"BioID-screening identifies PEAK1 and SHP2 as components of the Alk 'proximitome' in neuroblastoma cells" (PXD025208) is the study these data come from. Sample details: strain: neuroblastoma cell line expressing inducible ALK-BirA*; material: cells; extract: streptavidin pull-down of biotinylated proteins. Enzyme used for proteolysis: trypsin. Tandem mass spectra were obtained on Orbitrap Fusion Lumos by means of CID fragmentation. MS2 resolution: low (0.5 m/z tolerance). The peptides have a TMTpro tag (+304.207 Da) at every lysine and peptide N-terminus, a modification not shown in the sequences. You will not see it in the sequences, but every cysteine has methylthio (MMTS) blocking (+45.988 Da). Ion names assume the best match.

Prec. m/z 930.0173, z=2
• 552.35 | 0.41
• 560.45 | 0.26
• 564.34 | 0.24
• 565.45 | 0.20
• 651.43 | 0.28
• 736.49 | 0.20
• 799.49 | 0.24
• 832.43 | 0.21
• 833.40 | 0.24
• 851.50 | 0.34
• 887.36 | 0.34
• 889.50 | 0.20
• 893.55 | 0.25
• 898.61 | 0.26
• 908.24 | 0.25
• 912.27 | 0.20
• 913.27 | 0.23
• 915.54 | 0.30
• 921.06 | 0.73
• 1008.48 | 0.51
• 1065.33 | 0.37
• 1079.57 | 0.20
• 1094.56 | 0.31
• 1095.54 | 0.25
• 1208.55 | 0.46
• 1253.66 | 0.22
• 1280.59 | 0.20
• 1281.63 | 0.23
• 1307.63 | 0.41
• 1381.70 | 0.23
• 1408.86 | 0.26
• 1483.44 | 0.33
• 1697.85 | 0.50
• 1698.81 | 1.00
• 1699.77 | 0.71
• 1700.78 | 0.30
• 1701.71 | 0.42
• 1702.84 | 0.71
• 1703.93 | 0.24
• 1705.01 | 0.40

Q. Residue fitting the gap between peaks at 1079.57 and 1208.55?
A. The spacing of 128.98 matches glutamate (E), whose residue mass is 129.04.

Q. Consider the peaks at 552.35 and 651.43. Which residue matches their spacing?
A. Difference 99.08, in line with valine (V) (residue mass 99.07).

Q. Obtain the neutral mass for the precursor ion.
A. Taking the proton mass 1.00728 off the m/z and then multiplying by 2 gives 1858.020 Da.

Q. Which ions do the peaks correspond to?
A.
* 552.35 = y2+ +TK
* 651.43 = y3+ +V
* 851.50 = y5+ +AE
* 1095.54 = y7+ +ED
* 1253.66 = y9+ +SA
* 893.55 = b6+
* 1008.48 = b7+ +D
* 1079.57 = b8+ +A
* 1208.55 = b9+ +E
* 1307.63 = b10+ +V
* 1408.86 = b11+ +T
* 833.40 = y5-H2O+
* 736.49 = a5+
* 921.06 = precursor-H2O++

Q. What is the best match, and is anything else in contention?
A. TSLSAEDAEVTK
P(correct): 99%

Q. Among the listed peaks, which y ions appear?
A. y2, y3, y5, y7 and y9.

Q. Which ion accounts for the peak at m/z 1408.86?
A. It is b11+ at m/z 1408.86: the first 11 residues (TSLSAEDAEVT), charge 1+.

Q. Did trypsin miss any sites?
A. Zero.